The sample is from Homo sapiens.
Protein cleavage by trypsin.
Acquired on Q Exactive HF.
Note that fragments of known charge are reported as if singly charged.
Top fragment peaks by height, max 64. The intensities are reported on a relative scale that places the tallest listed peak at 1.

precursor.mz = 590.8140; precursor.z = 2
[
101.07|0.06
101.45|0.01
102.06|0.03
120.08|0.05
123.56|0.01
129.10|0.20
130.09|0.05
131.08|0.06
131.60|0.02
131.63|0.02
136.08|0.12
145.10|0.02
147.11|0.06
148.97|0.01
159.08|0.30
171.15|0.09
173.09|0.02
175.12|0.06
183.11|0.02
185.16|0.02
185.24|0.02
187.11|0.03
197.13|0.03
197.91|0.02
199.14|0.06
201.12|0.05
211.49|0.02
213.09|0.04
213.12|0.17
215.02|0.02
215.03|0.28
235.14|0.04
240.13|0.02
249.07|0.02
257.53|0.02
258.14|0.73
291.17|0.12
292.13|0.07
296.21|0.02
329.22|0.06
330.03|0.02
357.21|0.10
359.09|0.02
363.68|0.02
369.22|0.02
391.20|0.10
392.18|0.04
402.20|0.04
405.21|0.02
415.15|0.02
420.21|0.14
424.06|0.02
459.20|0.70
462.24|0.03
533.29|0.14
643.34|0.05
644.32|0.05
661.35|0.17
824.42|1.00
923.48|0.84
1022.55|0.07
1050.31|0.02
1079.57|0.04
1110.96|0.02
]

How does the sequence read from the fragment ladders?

Neutral precursor mass: 1179.613 Da, from m/z 590.8140 at charge 2+.

y series, reading in from the C-terminus, initial value water plus a proton (19.018):
y1 147.11: +128.09 = K
y3 291.17: +144.06 = possibly G + S
y4 420.21: +129.04 = E
y5 533.29: +113.08 = L/I
y6 661.35: +128.06 = Q
y7 824.42: +163.07 = Y
y8 923.48: +99.06 = V
y9 1022.55: +99.07 = V
y10 1079.57: +57.02 = G
Remainder from the last y ion to MH+: 101.05 = T

b series, N-terminal residue first, counted from a proton (1.007):
b2 159.08: +158.07 = possibly A + S, or G + T
b3 258.14: +99.06 = V
b4 357.21: +99.07 = V

Sequence with mass gaps: TGVVYQLE[144.06 Da]K. L stands for leucine or isoleucine, which have the same mass.

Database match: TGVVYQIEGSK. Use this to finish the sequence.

144.06: GS, 144.053 by calculation
Its calculated mass is 1179.614 Da, and the precursor gives 1179.613.

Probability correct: 0.99
Fragment assignments: 147.11 = y1 +K, 291.17 = y3 +GS, 420.21 = y4 +E, 533.29 = y5 +I, 661.35 = y6 +Q, 824.42 = y7 +Y, 923.48 = y8 +V, 462.24 = y8²⁺, 1022.55 = y9 +V, 1079.57 = y10 +G, 159.08 = b2 +TG, 258.14 = b3 +V, 357.21 = b4 +V, 129.10 = y1-H2O, 130.09 = y1-NH3, 402.20 = y4-H2O, 643.34 = y6-H2O, 644.32 = y6-NH3, 240.13 = b3-H2O, 131.08 = a2, 329.22 = a4, 171.15 = int. VV-CO, 199.14 = int. VV, 292.13 = int. YQ, 391.20 = int. VYQ, 405.21 = int. YQI, 101.07 = imm. Q, 102.06 = imm. E, 136.08 = imm. Y